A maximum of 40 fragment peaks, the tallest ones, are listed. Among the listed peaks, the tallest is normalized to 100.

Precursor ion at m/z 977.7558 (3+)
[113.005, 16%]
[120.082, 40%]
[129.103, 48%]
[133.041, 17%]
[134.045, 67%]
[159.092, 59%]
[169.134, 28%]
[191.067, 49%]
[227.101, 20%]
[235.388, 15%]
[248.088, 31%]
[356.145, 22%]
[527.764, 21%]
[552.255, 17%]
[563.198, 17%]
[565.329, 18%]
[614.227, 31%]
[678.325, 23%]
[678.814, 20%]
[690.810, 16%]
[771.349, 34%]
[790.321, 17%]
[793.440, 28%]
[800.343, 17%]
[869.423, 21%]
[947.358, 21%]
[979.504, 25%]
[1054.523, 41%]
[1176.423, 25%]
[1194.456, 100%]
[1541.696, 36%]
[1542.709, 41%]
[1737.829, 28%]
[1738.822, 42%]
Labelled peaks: immonium F (120.082) | immonium C(cam) (133.041) | y1 (134.045) | immonium W (159.092) | y2 (191.067) | int(PE) (227.101) | y3 (248.088) | int(PEE) (356.145) | b9^2+ (527.764) | b5 (565.329) | int(PEEEE) (614.227) | b11^2+ (678.325) | b13^2+ (771.349) | b7 (793.440) | b15^2+ (869.423) | b9 (1054.523) | y11-18 (1176.423) | y11 (1194.456) | b13 (1541.696) | b13 iso1 (1542.709) | b15 (1737.829) | b15 iso1 (1738.822)
Best hit: KPPEIDITC(cam)WDADPVPEEEEGFEGGD
Assignment confidence: 90%
Other contenders: none close
Modifications: carbamidomethylation on C9
Theoretical neutral mass: 2930.2440 Da
Error: +0.5 ppm
Explained intensity: 76%
Backbone bonds with an ion: 9 of 25
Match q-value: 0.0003
Observed mass: 2930.246 Da
Residues whose order the peaks leave open: K1-I5, D6-I7, T8-C9, W10-D11, A12-D13, P14-V15, P16-E23

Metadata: Taxonomy: Homo sapiens. Conditions of this sample: material: cell lysate affinity pull-down. Protein cleavage by trypsin. Mass spectrometer Q Exactive Plus, fragmentation HCD.